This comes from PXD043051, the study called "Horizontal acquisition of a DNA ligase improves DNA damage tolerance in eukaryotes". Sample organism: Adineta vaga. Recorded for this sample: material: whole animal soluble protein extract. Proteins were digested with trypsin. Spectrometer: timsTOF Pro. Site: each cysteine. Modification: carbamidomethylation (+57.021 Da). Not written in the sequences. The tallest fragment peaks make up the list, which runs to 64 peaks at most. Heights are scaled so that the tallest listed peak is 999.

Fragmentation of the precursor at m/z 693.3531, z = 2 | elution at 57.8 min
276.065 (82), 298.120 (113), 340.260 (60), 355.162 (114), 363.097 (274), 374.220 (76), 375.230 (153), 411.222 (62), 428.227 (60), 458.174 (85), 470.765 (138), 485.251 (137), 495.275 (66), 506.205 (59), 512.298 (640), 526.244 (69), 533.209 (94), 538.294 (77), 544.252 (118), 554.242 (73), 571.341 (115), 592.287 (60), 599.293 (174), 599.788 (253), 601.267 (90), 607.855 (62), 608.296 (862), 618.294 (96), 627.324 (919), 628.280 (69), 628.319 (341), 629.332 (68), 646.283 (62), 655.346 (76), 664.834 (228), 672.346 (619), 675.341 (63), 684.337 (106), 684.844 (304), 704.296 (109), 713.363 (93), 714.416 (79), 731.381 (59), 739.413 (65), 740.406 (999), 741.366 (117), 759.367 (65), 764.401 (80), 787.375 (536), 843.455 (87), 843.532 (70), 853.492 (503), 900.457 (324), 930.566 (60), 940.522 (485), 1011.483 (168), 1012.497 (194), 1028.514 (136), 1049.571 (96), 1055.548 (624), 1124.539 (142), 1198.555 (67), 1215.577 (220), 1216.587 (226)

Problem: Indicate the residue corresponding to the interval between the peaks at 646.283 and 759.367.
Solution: The separation is 113.084, consistent with leucine or isoleucine (L/I) at residue mass 113.084.

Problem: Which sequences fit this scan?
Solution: GLCDSLLDHLSR [0.90]

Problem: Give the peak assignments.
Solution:
| m/z | ion |
|---|---|
| 375.230 | y3 |
| 512.298 | y4 |
| 627.324 | y5 |
| 740.406 | y6 |
| 853.492 | y7 |
| 940.522 | y8 |
| 470.765 | y8^2+ |
| 1055.548 | y9 |
| 1215.577 | y10 |
| 608.296 | y10^2+ |
| 664.834 | y11^2+ |
| 533.209 | b5 |
| 646.283 | b6 |
| 759.367 | b7 |
| 1124.539 | b10 |
| 495.275 | y4-NH3 |
| 1198.555 | y10-NH3 |
| 599.293 | y10-H2O^2+ |
| 599.788 | y10-NH3^2+ |
| 628.280 | b6-H2O |
| 741.366 | b7-H2O |
| 618.294 | a6 |
| 731.381 | a7 |
| 684.337 | parent-H2O^2+ |
| 684.844 | parent-NH3^2+ |
| 276.065 | internal CD |
| 363.097 | internal CDS |
| 1216.587 | y10 13C |
Likely co-fragmented peptide: LGWQIDPFGHSK, 2+, precursor 692.86. Ions: y4 428.227, b4 485.251, y6 672.346, b6 713.363, y7 787.375, y8 900.457, y9 1028.514